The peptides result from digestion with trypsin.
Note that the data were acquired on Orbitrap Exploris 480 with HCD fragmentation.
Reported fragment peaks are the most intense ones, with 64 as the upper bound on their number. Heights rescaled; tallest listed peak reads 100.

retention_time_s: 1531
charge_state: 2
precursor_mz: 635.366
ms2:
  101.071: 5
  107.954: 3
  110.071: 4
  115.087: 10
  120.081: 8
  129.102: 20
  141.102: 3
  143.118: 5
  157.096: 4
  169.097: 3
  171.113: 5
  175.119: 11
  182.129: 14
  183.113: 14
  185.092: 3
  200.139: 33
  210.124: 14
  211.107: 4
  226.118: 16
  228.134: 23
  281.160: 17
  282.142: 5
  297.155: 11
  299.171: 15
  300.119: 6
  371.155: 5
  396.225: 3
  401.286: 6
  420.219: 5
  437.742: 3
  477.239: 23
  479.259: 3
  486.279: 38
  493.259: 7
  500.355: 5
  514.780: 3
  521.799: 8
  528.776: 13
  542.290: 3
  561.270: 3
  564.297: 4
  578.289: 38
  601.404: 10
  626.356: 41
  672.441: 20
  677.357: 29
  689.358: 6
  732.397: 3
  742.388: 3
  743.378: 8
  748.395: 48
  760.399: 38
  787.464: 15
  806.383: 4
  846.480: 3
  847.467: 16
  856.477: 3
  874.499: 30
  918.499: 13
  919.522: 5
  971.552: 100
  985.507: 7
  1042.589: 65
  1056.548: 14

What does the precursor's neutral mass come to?
Using (m/z − 1.00728) × 2, the mass is 1268.717 Da.

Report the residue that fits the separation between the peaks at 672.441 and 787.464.
Subtraction gives 115.023, which matches the residue mass of aspartate (D) (115.027).

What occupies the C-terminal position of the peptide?
Residue: arginine (R).

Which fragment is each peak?
ion	m/z
a1+	101.071
internal AP-CO	141.102
internal VA-CO	143.118
internal PS-CO	157.096
internal AP	169.097
internal VA	171.113
y1+	175.119
internal PS	185.092
a2+	200.139
b2-H2O+	210.124
b2-NH3+	211.107
b2+	228.134
b3-H2O+	281.160
b3-NH3+	282.142
b3+	299.171
internal PSD	300.119
internal APSD	371.155
b4+	396.225
y3+	401.286
y9++	486.279
y4+	500.355
y10++	521.799
y5+	601.404
parent-H2O++	626.356
y6+	672.441
y7+	787.464
y8+	874.499
y9+	971.552
y10+	1042.589

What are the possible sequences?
{"QVAPSDATVLIR": 0.90}
Likely also present: KNGLEFAPQAVAVTGTGSR (3+), giving y4+ 420.219, y5+ 477.239, b5+ 542.290, y6+ 578.289, y7+ 677.357, b6+ 689.358, y8+ 748.395, b7+ 760.399, y9+ 847.467, y10+ 918.499, b9+ 985.507, b10+ 1056.548